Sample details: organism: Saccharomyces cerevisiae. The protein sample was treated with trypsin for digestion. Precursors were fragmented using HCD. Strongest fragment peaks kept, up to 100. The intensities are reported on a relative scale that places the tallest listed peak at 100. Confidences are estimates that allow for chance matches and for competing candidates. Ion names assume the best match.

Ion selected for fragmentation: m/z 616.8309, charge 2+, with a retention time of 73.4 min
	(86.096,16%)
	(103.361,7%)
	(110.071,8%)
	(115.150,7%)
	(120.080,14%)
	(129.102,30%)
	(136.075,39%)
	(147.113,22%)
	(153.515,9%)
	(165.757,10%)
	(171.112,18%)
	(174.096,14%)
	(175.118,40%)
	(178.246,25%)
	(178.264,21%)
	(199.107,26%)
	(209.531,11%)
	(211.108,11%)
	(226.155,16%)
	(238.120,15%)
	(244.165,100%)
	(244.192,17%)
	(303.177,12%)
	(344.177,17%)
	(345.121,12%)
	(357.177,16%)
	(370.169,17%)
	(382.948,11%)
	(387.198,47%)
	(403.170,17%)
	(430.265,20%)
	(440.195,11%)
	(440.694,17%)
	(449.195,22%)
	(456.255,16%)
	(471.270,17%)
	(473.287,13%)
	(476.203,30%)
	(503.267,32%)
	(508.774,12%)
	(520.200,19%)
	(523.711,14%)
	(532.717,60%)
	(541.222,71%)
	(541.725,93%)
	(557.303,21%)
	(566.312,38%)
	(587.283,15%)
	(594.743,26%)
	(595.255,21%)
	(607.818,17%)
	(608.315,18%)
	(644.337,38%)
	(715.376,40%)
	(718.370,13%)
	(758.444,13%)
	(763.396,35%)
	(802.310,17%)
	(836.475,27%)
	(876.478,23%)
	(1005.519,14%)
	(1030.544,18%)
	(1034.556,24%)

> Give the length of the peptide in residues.
Residue count: 12.

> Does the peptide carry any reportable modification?
Yes, this peptide has oxidation on M7.

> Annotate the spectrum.
147.113: y1
244.165: y2
430.265: y4
763.396: y7
876.478: y8
1034.556: y10
566.312: y11^2
199.107: b2
357.177: b4
129.102: y1-18
226.155: y2-18
508.774: y10-18^2
171.112: a2
607.818: precursor-18^2
608.315: precursor-17^2
86.096: immonium L/I

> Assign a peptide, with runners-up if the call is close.
TPSALSM[Oxidation]VSVPK (almost certain, 99%)

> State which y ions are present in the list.
y1, y2, y4, y7, y8, y10 and y11.

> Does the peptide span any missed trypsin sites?
Zero missed sites.

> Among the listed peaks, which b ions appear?
b2 and b4.

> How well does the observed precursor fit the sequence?
Referenced to the computed m/z of 616.8314, the error is -0.8 ppm.